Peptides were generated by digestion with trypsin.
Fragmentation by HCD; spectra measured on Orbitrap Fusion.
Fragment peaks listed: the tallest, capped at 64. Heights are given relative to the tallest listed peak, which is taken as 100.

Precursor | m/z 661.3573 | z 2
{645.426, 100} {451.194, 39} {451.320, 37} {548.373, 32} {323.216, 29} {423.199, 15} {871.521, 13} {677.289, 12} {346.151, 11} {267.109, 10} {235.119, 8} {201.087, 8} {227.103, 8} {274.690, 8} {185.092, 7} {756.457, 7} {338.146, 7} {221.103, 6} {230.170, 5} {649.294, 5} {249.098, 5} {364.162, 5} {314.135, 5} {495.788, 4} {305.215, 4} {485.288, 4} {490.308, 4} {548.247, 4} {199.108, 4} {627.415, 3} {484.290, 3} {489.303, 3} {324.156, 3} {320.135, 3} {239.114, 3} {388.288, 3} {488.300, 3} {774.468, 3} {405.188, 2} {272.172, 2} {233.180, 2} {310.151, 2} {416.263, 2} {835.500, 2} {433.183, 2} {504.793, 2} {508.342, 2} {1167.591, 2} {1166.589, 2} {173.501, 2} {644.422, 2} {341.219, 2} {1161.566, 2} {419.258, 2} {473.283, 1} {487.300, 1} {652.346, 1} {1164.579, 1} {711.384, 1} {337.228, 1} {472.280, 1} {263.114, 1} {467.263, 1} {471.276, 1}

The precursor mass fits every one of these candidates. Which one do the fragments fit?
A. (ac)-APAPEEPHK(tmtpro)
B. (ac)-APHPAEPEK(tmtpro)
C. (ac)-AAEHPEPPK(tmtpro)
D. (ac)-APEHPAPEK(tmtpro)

C ((ac)-AAEHPEPPK(tmtpro)).

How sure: 99%
Annotated peaks:
185.092: b(2)
199.108: internal PE-CO
201.087: internal AE
227.103: internal PE
235.119: internal HP
239.114: internal EH-CO
249.098: internal EH-H2O
267.109: internal EH
305.215: intact tag
314.135: b(3)
320.135: internal AEH-H2O
324.156: internal PEP
338.146: internal AEH
346.151: internal EHP-H2O
364.162: internal EHP
423.199: a(4)
433.183: b(4)-H2O
451.194: b(4)
451.320: y(1)
495.788: y(6)-H2O++
504.793: y(6)++
548.247: b(5)
548.373: y(2)
627.415: y(3)-H2O
645.426: y(3)
649.294: a(6)
652.346: parent-H2O++
677.289: b(6)
756.457: y(4)-H2O
774.468: y(4)
871.521: y(5)